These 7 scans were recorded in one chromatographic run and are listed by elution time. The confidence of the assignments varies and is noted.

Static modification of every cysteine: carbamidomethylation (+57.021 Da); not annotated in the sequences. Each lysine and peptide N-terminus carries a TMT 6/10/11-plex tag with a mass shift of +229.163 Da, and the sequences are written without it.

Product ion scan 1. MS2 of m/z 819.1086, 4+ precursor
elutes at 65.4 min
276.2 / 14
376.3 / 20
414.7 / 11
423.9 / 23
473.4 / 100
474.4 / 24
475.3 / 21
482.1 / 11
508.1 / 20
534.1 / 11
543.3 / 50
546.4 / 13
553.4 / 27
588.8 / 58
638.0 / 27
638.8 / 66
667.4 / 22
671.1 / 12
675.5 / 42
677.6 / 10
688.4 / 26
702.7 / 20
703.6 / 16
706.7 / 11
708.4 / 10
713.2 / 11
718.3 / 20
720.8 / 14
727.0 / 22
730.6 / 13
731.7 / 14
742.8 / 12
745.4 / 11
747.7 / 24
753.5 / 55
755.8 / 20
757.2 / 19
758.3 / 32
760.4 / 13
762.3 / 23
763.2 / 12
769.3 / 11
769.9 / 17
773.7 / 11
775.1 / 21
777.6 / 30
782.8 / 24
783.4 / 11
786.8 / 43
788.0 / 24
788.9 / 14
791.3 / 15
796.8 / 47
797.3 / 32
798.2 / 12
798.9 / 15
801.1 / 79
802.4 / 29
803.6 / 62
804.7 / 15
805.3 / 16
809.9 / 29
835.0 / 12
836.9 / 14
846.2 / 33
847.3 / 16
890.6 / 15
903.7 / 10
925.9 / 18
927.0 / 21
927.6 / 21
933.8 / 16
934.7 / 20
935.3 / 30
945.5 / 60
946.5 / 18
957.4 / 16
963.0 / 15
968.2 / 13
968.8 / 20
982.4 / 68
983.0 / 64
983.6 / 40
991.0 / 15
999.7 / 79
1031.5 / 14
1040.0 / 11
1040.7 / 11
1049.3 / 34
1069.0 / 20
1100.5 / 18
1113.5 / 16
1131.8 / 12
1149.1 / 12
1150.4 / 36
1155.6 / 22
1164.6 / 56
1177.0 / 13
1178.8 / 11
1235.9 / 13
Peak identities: 276.2 is y2, 546.4 is y5, 675.5 is y6, 688.4 is b4, 747.7 is y13(2+), 803.6 is y7, 804.7 is y7+i, 890.6 is b14(2+), 935.3 is y16(2+), 945.5 is b7, 946.5 is b7+i, 999.7 is y17(2+), 1049.3 is y18(2+), 1164.6 is y20(2+), 1235.9 is b20(2+)
Call: EAEESAVCAVEDMECSDTQVQEAAQTR isolated at M+1
Reliability: 0.98
Chemical formula: C126[13C]4H211N36[15N]O55S3; Matched intensity: 20%; Organism: Mus musculus

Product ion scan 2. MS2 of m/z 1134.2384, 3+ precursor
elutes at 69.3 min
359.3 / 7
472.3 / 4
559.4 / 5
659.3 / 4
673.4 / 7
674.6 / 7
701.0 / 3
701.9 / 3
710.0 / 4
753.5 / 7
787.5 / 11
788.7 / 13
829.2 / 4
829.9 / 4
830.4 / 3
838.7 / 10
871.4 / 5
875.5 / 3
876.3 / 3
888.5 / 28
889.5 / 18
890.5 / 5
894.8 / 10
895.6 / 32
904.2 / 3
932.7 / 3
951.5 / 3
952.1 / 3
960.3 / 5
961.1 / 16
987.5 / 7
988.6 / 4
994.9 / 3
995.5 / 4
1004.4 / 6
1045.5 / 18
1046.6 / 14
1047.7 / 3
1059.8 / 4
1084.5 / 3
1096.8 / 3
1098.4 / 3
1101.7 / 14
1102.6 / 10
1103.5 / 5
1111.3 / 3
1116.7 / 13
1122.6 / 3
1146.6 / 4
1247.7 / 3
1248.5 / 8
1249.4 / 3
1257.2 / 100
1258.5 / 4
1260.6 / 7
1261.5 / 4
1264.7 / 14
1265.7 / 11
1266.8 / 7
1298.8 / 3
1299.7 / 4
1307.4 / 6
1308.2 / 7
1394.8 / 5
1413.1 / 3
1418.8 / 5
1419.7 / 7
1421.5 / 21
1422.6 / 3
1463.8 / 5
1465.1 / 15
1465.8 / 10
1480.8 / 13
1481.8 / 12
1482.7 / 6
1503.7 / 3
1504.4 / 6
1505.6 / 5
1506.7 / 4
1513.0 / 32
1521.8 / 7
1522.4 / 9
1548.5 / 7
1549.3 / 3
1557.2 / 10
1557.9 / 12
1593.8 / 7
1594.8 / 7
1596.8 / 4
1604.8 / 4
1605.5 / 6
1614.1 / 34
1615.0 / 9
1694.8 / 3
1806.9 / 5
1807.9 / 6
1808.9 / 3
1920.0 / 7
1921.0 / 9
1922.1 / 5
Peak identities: 359.3 is y3, 472.3 is y4, 559.4 is y5, 659.3 is b4, 673.4 is y6, 787.5 is y7, 838.7 is b15-18(2+), 875.5 is b6, 888.5 is y8, 889.5 is y8+i, 987.5 is y9, 988.6 is y9+i, 1045.5 is b8, 1046.6 is b8+i, 1084.5 is y10-18, 1146.6 is b9, 1247.7 is y11-18, 1257.2 is b22(2+), 1260.6 is b10, 1261.5 is b10+i, 1307.4 is y25(2+), 1394.8 is y12, 1418.8 is b12, 1421.5 is b25(2+), 1463.8 is y13-18, 1465.1 is b26(2+), 1513.0 is b27-18(2+), 1522.4 is y29(2+), 1557.2 is b28(2+), 1594.8 is y14, 1614.1 is b29(2+), 1806.9 is b16, 1807.9 is b16+i, 1920.0 is b17, 1921.0 is b17+i
Call: QTAEESGITNSASSTLLSEYN[Deamidated]VTNNSIALR
Reliability: 0.40
Competing matches: QTAEESGITN[Deamidated]SASSTLLSEYNVTNNSIALR - 0.30; QTAEESGITNSASSTLLSEYNVTNNSIALR isolated at M+1 - 0.10; another sequence or form - 0.20

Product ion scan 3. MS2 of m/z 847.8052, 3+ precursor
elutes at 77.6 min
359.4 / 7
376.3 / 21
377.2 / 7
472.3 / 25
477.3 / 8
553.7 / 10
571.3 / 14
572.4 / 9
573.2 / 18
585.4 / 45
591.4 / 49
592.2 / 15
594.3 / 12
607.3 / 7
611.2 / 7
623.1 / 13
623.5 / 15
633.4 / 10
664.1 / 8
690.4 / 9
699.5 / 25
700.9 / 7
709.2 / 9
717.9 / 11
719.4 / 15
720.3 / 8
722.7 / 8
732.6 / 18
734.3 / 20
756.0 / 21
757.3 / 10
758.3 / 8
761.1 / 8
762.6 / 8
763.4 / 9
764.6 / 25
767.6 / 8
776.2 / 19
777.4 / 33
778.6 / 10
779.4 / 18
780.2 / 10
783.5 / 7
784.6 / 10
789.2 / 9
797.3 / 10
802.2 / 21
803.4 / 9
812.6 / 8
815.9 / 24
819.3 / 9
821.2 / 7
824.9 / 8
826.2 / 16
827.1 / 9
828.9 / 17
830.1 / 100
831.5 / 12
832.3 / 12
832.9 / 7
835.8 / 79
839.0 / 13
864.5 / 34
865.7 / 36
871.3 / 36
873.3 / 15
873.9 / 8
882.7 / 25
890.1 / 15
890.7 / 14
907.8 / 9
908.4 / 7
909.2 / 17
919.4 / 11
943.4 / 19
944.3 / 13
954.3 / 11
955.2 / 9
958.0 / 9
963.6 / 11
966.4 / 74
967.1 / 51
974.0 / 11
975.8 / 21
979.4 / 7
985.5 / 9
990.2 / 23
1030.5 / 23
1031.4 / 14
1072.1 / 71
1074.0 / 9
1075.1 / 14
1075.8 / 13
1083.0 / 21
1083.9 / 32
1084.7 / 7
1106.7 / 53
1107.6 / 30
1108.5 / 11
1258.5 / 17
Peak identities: 359.4 is y1-17, 376.3 is y1, 377.2 is y1+i, 477.3 is y2, 591.4 is y3, 592.2 is y3+i, 690.4 is y4, 717.9 is y11(2+), 732.6 is b11(2+), 777.4 is y5, 830.1 is b13-18(2+), 839.0 is b13(2+), 864.5 is y6, 882.7 is b14(2+), 963.6 is y7, 975.8 is b16(2+), 1083.0 is b18(2+), 1106.7 is b8, 1107.6 is b8+i
Call: TISPESVYPIFNVSSVNTK isolated at M+1
Reliability: 0.90
Chemical formula: C110[13C]8H188N24[15N]2O35; Matched intensity: 27%; Organism: Mus musculus

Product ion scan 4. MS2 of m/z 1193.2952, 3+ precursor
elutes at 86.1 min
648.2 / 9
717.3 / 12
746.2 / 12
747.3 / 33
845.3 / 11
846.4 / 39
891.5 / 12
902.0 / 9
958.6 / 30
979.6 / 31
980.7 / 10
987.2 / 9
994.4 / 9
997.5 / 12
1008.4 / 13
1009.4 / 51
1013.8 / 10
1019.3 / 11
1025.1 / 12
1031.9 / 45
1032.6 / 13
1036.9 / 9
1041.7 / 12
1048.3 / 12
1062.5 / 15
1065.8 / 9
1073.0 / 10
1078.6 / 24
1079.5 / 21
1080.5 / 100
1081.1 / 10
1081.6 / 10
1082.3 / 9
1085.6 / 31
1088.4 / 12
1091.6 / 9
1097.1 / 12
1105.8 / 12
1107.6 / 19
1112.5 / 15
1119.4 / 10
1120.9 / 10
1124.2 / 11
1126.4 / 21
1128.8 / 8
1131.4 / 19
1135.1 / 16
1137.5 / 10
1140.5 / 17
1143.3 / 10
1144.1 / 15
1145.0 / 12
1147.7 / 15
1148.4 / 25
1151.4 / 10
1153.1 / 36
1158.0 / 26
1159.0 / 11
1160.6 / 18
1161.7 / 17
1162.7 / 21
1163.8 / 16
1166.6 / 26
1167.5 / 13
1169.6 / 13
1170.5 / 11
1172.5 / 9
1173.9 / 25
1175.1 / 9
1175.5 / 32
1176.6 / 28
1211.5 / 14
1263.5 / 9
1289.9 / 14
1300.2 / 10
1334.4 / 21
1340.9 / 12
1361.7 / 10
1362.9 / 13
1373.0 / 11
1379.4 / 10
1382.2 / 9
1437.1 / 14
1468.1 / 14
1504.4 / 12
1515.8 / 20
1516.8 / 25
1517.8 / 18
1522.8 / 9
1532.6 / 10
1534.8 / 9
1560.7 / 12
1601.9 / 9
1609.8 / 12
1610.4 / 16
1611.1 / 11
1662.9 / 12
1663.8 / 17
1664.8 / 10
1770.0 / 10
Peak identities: none made
Call: unassigned

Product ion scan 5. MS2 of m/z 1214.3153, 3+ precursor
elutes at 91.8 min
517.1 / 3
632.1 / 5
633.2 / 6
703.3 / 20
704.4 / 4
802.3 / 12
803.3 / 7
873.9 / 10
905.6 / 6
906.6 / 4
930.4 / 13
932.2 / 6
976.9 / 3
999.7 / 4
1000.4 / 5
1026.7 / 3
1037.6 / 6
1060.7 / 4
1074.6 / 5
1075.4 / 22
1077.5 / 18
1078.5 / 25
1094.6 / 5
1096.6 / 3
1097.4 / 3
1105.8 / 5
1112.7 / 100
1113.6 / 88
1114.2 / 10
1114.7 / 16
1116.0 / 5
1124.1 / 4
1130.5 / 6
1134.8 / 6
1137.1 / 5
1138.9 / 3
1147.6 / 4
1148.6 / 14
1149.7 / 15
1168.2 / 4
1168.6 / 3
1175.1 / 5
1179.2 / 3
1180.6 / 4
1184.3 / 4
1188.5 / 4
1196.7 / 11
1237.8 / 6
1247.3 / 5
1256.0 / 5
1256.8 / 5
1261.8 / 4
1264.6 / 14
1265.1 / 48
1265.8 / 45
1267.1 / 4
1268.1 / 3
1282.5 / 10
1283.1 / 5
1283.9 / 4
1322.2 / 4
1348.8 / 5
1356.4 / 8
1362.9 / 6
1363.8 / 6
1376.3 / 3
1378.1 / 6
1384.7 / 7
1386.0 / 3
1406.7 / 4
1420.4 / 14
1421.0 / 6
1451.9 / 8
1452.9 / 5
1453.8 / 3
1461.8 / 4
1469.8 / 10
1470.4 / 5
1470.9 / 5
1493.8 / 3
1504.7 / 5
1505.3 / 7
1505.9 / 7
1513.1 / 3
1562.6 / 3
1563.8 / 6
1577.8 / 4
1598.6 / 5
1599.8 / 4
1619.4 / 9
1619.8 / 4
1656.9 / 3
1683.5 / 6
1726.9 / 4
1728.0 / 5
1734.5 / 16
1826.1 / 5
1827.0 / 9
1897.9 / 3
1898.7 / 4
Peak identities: 703.3 is y6, 704.4 is y6+i, 802.3 is y7, 803.3 is y7+i, 930.4 is y9, 999.7 is b8, 1075.4 is b19(2+), 1077.5 is y10, 1094.6 is b9-18, 1112.7 is b9, 1113.6 is b9+i, 1148.6 is y11, 1168.2 is y23(2+), 1247.3 is b23(2+), 1261.8 is y12, 1265.1 is y25(2+), 1282.5 is b24(2+), 1348.8 is y13, 1384.7 is b26(2+), 1420.4 is b27(2+), 1469.8 is b28(2+), 1505.3 is b29(2+), 1577.8 is b14, 1619.4 is b31(2+)
Call: LAEGTGLQIPPAAQ[Deamidated]QALQMSGSLAFGAVADLQTR
Reliability: 0.35
Competing matches: LAEGTGLQIPPAAQQ[Deamidated]ALQMSGSLAFGAVADLQTR - 0.15; LAEGTGLQIPPAAQQALQ[Deamidated]MSGSLAFGAVADLQTR - 0.10; LAEGTGLQ[Deamidated]IPPAAQQALQMSGSLAFGAVADLQTR - 0.10; another sequence or form - 0.30
Same sequence; the site is what is uncertain.

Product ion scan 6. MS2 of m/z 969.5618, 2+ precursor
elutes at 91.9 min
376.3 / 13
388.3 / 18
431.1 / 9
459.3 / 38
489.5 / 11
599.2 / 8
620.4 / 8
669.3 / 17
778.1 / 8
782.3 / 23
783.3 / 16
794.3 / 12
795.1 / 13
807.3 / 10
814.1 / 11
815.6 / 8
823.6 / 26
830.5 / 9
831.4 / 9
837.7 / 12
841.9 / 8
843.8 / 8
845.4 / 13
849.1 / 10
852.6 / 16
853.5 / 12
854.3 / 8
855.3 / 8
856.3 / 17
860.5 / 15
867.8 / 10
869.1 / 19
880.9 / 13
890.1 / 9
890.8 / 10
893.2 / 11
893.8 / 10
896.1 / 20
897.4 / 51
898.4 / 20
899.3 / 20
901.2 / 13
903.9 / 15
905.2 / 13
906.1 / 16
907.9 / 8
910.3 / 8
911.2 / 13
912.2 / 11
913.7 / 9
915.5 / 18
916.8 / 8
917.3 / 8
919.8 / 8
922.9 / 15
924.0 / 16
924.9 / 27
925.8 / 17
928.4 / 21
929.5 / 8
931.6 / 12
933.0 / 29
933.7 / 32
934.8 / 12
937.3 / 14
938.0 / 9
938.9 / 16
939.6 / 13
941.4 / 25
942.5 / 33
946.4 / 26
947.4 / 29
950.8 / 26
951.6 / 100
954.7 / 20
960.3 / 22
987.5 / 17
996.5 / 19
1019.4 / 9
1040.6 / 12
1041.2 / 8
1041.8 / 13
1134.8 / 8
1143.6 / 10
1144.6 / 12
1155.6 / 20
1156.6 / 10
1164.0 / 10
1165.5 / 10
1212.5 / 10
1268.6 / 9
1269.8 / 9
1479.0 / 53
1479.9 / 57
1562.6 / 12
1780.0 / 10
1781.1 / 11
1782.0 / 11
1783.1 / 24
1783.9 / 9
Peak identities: 376.3 is y1, 388.3 is b2, 431.1 is a3, 459.3 is b3, 620.4 is y3, 669.3 is b5, 782.3 is b6, 794.3 is y5, 897.4 is b7, 898.4 is b7+i, 941.4 is y6, 960.3 is parent-18(2+), 996.5 is b8, 1040.6 is y7, 1143.6 is b9, 1155.6 is y8, 1156.6 is y8+i, 1212.5 is b10-18, 1268.6 is y9, 1269.8 is y9+i, 1479.0 is y11, 1479.9 is y11+i
Call: SAAPLLDVFSSMLK isolated at M+1
Reliability: 0.99
Chemical formula: C83[13C]8H151N17[15N]2O24S; Matched intensity: 28%; Organism: Mus musculus

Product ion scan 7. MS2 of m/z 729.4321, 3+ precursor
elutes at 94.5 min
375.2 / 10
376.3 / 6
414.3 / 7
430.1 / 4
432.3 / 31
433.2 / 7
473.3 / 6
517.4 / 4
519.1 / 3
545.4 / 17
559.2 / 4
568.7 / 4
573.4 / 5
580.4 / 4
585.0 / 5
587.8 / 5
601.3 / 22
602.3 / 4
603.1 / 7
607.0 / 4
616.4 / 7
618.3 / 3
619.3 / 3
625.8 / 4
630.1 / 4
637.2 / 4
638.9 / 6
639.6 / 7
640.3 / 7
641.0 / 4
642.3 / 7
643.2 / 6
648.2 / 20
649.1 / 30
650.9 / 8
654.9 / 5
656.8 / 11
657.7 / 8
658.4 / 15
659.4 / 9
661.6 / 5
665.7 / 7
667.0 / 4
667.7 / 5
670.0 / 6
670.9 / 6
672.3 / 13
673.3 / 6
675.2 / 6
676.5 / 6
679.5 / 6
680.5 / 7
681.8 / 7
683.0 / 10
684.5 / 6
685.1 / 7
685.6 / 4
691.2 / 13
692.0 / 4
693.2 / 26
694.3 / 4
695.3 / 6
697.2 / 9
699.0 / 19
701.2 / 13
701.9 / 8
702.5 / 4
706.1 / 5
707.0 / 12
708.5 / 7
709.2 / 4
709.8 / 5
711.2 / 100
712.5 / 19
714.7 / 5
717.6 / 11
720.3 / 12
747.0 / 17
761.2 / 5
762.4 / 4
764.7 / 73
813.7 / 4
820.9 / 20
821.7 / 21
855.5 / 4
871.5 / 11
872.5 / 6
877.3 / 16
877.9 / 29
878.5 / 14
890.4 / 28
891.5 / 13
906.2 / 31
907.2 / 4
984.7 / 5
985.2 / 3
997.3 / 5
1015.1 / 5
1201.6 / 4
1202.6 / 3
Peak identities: 375.2 is y3, 432.3 is y4, 433.2 is y4+i, 545.4 is y5, 601.3 is b9(2+), 648.2 is b4 or y12(2+), 658.4 is y6, 764.7 is b12(2+), 820.9 is b13(2+), 871.5 is y8, 877.9 is b14(2+), 890.4 is b6, 891.5 is b6+i, 906.2 is b15(2+), 984.7 is y9, 1201.6 is b9, 1202.6 is b9+i
Call: FLTGLEPDVINVLIGSIR isolated at M+1
Reliability: 0.90
Chemical formula: C98[13C]4H170N23[15N]O28; Matched intensity: 32%

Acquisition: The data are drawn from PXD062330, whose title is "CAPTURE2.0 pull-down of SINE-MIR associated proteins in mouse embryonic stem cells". The analysed material came from Mus musculus. The study asks which proteins associate with MIR (a SINE transposable element family) in mouse embryonic stem cells. Cell lines expressing biotinylated dCas9 with MIR-targeting sgRNAs were used for CAPTURE2.0 biotin pull-down, and the captured proteins were quantified by TMT-labelled mass spectrometry, with the conditions multiplexed in one run. Conditions of this sample: strain: embryonic stem cells; material: cells; extract: CAPTURE2.0 biotin pull-down (biotinylated dCas9 with MIR-targeting sgRNAs). Enzyme: trypsin. Mass spectrometer: Orbitrap Eclipse. Fragmentation method: CID. Fragment m/z values are accurate only to about 0.5.